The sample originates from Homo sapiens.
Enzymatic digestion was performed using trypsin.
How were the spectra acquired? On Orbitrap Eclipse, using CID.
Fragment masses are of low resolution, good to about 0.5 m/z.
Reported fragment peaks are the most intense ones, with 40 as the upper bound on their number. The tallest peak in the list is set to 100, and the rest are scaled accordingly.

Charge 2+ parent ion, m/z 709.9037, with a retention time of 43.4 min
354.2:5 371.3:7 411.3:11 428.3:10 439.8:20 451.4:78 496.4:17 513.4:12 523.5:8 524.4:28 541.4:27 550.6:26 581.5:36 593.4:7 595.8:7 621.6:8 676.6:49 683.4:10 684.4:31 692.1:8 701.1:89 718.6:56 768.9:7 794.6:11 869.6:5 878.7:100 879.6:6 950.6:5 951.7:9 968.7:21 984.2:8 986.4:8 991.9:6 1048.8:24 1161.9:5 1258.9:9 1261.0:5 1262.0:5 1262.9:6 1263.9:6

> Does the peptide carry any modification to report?
Yes. To be listed: carbamidomethylation on C6 and a TMTpro tag on K10.

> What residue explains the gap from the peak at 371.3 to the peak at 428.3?
The spacing comes out at 57.0. That corresponds to glycine (G), residue mass 57.0.

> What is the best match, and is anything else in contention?
  QELGIC[+57.0215]PAVK[+304.2071] (0.99)

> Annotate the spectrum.
354.2 is b3-NH3, 371.3 is b3, 411.3 is b4-NH3, 428.3 is b4, 439.8 is y5^2+, 451.4 is y1, 496.4 is y6^2+, 513.4 is a5, 523.5 is b5-H2O, 524.4 is b5-NH3, 541.4 is b5, 550.6 is y2, 581.5 is y8^2+, 621.6 is y3, 683.4 is b6-H2O, 684.4 is b6-NH3, 701.1 is precursor-H2O^2+, 718.6 is y4, 869.6 is b8, 878.7 is y5, 879.6 is y5 iso1, 950.6 is b9-H2O, 951.7 is b9-NH3, 968.7 is b9, 991.9 is y6, 1048.8 is y7, 1161.9 is y8

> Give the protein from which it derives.
Multifunctional protein CAD (CAD, P27708), residues 892 to 901.

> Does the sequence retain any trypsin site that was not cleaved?
None present.

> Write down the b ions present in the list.
b3, b4, b5, b8 and b9.

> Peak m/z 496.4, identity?
Ion y6^2+ is the peak at m/z 496.4: the last 6 residues (ICPAVK), charge 2+.